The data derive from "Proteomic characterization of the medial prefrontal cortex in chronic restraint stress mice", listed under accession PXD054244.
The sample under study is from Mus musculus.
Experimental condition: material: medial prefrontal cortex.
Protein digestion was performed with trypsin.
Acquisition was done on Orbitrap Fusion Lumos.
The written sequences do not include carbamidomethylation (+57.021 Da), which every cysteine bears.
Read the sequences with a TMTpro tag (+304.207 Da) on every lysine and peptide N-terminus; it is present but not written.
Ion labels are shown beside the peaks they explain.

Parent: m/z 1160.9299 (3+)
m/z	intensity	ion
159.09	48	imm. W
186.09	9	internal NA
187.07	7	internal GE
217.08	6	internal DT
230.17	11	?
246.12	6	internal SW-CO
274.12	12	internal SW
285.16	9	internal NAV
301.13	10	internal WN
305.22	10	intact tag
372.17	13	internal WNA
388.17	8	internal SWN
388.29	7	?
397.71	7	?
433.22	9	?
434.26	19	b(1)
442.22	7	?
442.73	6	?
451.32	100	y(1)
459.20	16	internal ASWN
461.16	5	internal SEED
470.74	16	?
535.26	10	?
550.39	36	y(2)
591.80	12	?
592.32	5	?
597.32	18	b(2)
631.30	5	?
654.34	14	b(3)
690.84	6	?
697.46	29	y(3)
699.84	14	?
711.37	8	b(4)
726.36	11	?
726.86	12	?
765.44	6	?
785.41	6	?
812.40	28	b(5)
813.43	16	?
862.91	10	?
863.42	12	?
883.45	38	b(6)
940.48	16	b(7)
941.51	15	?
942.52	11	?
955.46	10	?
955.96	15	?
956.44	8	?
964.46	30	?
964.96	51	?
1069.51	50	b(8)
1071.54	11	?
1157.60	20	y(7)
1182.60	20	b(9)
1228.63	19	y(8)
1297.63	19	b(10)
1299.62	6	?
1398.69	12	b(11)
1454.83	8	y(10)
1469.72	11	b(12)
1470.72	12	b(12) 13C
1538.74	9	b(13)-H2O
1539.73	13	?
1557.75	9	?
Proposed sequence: EYGGTAGELDTASWNAVLLASEEDFVK (99%)
Elemental formula: C143[13C]14H240N32[15N]4O52; Error: +2.4 ppm; Intensity explained: 64%; Bond coverage: 18 of 26; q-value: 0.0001; From protein: Alpha-tocopherol transfer protein-like (Ttpal, Q9D3D0); Location: 274-300; Residues whose order the peaks leave open: S13-V17, S21-D24